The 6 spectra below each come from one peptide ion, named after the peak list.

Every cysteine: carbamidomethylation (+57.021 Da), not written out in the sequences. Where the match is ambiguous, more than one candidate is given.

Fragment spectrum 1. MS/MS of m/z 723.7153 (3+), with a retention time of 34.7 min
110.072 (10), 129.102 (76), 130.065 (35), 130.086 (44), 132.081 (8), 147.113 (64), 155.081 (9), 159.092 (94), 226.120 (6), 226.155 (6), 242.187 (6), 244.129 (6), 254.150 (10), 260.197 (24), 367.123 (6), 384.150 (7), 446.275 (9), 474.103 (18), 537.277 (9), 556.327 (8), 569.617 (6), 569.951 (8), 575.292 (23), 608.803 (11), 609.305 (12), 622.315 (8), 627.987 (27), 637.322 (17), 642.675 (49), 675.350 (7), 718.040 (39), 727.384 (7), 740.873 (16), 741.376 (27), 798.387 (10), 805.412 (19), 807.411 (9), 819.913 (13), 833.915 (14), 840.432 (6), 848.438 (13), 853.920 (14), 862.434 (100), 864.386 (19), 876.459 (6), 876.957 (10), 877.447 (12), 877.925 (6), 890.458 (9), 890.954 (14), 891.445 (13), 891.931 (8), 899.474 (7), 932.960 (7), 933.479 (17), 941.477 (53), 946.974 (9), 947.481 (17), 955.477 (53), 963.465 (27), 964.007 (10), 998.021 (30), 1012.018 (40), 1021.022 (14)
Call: KDVGRPQPGRENFQNWLK
Conf.: 90%
Labelled peaks:
129.102  y1-18
130.086  y1-17
147.113  y1
155.081  int. PG
159.092  Imm-W
226.120  b2-18
242.187  y2-18
244.129  b2
260.197  y2
446.275  y3
609.305  y9-17^2+
637.322  y10-18^2+
642.675  y16^3+
718.040  prec-17^3+
805.412  b14^2+
807.411  y13^2+
853.920  b15-17^2+
862.434  b15^2+
876.459  y14-18^2+
876.957  y14-17^2+
955.477  b16^2+
1012.018  b17^2+
1021.022  y17^2+

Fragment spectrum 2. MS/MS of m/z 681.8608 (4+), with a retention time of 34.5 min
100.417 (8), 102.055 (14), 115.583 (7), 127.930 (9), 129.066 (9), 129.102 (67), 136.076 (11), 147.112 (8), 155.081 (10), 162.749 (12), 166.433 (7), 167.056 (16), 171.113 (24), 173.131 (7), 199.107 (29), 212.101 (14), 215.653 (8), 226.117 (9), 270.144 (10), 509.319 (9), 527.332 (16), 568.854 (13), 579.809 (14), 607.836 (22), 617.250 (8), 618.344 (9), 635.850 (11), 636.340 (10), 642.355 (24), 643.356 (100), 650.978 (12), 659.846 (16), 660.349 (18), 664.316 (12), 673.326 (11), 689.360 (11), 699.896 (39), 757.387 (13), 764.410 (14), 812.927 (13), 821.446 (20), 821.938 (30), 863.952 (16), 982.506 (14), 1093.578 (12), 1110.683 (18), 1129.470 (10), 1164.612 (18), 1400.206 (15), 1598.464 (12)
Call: KVWLDPNETNEIANANSRQQIRK
Conf.: 90%
Labelled peaks:
102.055  Imm-E
129.102  y1-18
147.112  y1
509.319  b4-18
527.332  b4
607.836  y10^2+
642.355  b5
643.356  y11^2+
699.896  y12^2+
764.410  y13^2+
812.927  y14-17^2+
821.446  y14^2+
982.506  b8

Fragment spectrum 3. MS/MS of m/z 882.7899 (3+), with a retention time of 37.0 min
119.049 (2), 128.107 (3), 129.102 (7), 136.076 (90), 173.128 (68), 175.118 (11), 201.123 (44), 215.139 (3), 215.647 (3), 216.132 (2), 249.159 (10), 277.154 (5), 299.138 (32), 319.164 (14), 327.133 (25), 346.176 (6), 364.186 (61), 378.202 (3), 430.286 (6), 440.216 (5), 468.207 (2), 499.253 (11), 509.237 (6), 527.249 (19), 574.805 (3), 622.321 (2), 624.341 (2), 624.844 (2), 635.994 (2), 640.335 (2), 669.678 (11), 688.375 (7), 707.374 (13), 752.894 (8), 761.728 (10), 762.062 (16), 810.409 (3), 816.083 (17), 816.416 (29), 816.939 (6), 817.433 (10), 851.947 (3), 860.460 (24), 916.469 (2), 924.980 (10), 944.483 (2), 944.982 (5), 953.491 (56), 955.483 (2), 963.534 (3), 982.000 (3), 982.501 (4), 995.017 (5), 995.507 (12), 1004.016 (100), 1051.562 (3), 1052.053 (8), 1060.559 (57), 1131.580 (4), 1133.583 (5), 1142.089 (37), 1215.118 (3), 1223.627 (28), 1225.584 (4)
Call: SIYYITGESKEQVANSAFVERVR
Conf.: 99%
Labelled peaks:
136.076  Imm-Y
173.128  a2
175.118  y1
201.123  b2
215.139  int. IT
215.647  y3^2+
216.132  int. SK
249.159  int. IY-28
277.154  int. IY
299.138  int. YY-28
327.133  int. YY
346.176  b3-18
364.186  b3
378.202  int. YIT
430.286  y3
440.216  int. IYY
499.253  a4
509.237  b4-18
527.249  b4
574.805  y10^2+
622.321  b5-18
624.341  y11^2+
624.844  y11^2+ isotope
640.335  b5
688.375  y12^2+
752.894  y13^2+
761.728  y20^3+
762.062  y20^3+ isotope
816.083  y21^3+
816.416  y21^3+ isotope
816.939  y14^2+
817.433  y14^2+ isotope
851.947  y15-17^2+
860.460  y15^2+
916.469  y16-17^2+
924.980  y16^2+
944.483  y17-18^2+
944.982  y17-17^2+
953.491  y17^2+
963.534  y8
995.017  y18-18^2+
995.507  y18-17^2+
1004.016  y18^2+
1052.053  y19-17^2+
1060.559  y19^2+
1131.580  y10-17
1133.583  y20-17^2+
1142.089  y20^2+
1223.627  y21^2+

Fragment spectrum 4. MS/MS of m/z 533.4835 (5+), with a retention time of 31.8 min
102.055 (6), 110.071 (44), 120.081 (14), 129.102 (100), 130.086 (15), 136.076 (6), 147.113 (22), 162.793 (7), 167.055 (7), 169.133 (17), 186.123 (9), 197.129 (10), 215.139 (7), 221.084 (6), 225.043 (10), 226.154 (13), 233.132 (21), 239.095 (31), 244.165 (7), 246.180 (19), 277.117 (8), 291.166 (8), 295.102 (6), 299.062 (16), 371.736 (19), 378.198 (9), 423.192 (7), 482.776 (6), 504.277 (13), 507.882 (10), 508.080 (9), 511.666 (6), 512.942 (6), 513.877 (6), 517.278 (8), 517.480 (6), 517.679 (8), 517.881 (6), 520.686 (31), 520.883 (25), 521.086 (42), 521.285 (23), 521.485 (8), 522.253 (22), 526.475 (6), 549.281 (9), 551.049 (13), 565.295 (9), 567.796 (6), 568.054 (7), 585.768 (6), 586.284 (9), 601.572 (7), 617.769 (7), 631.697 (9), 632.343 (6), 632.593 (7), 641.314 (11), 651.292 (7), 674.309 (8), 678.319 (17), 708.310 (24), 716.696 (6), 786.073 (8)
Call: M(+15.99)LKKPKFELGKLM(+15.99)ELHGEGSSSGK
Conf.: 90%
Labelled peaks:
102.055  Imm-E
110.071  Imm-H
120.081  Imm-F
129.102  y1-18
130.086  y1-17
147.113  y1
186.123  y2-18
197.129  b2-64
233.132  a2
291.166  y3
371.736  b6^2+
378.198  y4
423.192  y9^2+
520.686  prec-64^5+
520.883  prec-64^5+ isotope
521.086  prec-64^5+ 2nd isotope
521.285  prec-64^5+ 3rd isotope
522.253  y6
549.281  y16^3+
585.768  y12-64^2+
617.769  y12^2+
641.314  y18^3+
651.292  y7
674.309  y13^2+
708.310  y8

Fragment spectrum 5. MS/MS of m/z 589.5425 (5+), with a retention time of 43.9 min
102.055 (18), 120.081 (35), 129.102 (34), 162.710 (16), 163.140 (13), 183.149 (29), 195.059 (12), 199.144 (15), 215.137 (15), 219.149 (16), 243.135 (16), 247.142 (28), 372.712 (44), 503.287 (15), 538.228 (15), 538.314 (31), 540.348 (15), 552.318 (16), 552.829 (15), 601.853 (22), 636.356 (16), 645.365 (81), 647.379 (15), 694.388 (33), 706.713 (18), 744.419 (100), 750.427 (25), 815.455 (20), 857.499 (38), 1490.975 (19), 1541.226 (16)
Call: KAQLVVIAHDVDPIELVVFLPALCRK
Conf.: 90%
Labelled peaks:
102.055  Imm-E
120.081  Imm-F
129.102  y1-18
199.144  int. VV
215.137  int. IE-28
219.149  int. VF-28
243.135  int. IE
247.142  int. VF
372.712  y6^2+
538.314  b10^2+
540.348  b5
552.318  y9^2+
601.853  y10^2+
636.356  b12-18^2+
645.365  b12^2+
647.379  b18^3+
744.419  y6
750.427  b14^2+
857.499  y7

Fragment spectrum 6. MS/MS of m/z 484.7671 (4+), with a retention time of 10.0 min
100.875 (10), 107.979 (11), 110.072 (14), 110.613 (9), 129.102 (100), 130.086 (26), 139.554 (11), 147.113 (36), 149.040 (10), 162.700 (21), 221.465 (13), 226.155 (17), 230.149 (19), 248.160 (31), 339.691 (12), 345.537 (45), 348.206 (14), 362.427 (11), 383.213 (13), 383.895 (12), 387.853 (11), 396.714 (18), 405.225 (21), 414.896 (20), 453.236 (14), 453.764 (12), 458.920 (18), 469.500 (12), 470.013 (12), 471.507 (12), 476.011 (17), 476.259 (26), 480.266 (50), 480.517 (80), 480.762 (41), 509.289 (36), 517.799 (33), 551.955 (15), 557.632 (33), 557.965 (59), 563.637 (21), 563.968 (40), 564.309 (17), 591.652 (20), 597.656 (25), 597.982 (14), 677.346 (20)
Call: RRRPENPKPQDGKETK
Conf.: 90%
Labelled peaks:
129.102  y1-18
130.086  y1-17
147.113  y1
226.155  b3-18^2+
230.149  y2-18
248.160  y2
339.691  b5-17^2+
345.537  b8^3+
348.206  b5^2+
396.714  b6-17^2+
405.225  b6^2+
458.920  b11^3+
480.266  prec-18^4+
480.517  prec-17^4+
509.289  b8-17^2+
517.799  b8^2+
563.637  b14^3+
563.968  b14^3+ isotope
564.309  y10^2+
677.346  y6

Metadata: The origin of the sample is Homo sapiens. The study examines PRMT5, a symmetric arginine dimethyltransferase, and its interacting nuclear and mitochondrial proteins in human cells, and evaluates arginine methylation of these partners. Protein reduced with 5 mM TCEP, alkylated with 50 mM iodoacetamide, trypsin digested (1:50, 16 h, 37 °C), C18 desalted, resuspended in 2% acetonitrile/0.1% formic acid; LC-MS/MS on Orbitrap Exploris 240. Experimental condition: treatment: untreated. Enzyme: trypsin. Fragmentation by HCD; spectra measured on Orbitrap Exploris 240.